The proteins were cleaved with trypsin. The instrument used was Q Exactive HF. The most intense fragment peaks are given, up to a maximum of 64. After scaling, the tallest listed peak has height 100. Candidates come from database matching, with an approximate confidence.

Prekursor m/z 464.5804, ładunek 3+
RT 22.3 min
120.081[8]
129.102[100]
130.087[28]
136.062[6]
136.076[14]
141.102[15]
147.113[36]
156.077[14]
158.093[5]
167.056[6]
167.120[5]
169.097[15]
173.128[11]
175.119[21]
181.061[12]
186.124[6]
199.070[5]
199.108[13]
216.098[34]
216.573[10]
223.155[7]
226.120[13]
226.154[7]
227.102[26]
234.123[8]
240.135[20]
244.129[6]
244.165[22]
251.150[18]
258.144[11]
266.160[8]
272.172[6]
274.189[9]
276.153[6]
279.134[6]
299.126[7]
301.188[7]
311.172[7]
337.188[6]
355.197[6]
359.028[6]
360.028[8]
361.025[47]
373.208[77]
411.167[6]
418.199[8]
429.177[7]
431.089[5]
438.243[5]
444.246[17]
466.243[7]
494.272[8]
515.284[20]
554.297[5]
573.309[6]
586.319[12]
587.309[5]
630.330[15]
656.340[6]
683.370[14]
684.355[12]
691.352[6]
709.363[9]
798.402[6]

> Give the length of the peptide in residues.
13 residues long.

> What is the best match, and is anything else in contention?
1) SQLHKDPAAAPEK - 0.99

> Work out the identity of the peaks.
129.102 y1-H2O
130.087 y1-NH3
147.113 y1
199.070 b2-NH3
216.098 b2
240.135 int(PAA)
258.144 y5++
276.153 y2
301.188 a3
311.172 b3-H2O
355.197 y3-H2O
373.208 y3
438.243 a4
444.246 y4
466.243 b4
494.272 int(LHKD)
515.284 y5
586.319 y6
683.370 y7
691.352 b6-H2O
709.363 b6
798.402 y8